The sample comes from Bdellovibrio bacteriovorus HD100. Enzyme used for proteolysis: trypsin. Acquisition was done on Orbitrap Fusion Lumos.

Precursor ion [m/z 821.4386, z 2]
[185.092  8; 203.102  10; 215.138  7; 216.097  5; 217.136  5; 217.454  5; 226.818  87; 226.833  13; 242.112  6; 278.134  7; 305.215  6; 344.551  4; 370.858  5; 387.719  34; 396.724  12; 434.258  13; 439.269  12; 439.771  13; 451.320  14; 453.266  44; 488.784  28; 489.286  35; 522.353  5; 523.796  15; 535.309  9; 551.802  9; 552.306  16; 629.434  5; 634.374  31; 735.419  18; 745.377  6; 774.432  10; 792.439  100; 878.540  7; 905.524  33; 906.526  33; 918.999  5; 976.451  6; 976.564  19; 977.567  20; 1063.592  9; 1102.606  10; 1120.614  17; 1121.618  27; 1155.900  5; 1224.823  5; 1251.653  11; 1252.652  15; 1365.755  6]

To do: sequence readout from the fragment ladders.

The precursor has m/z 821.4386 and charge 2+, which gives a neutral mass of 1640.863 Da.

Starting from a proton (1.007), the b series reads from the N-terminus:
b1 434.258: +433.251 = E with the terminal +304.21
b2 535.309: +101.051 = T
b3 634.374: +99.065 = V
b4 735.419: +101.045 = T
b5 792.439: +57.020 = G
b6 905.524: +113.085 = L/I
b7 976.564: +71.040 = A
b8 1063.592: +87.028 = S
b9 1120.614: +57.022 = G
b10 1251.653: +131.039 = M
Remaining mass between the last b ion and MH+ - H2O: 372.21 = a gap of unknown composition

Sequence with mass gaps: [TMTpro]-ETVTGLASGM<gap 372.21>. L is written for L/I.

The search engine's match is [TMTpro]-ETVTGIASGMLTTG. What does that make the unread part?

LTTG accounts for the 372.21 gap (calc. 372.201).
Total: 1640.862 Da calculated, 1640.863 Da from the precursor.

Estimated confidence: near certain, 99%
Fragment matches: 278.13 y3 | 434.26 b1 | 535.31 b2 | 634.37 b3 | 735.42 b4 | 792.44 b5 | 905.52 b6 | 976.56 b7 | 1063.59 b8 | 1120.61 b9 | 1251.65 b10 | 774.43 b5-H2O | 1102.61 b9-H2O | 216.10 ASG internal | 305.22 cleaved tag | 906.53 b6+i | 977.57 b7+i | 1252.65 b10+i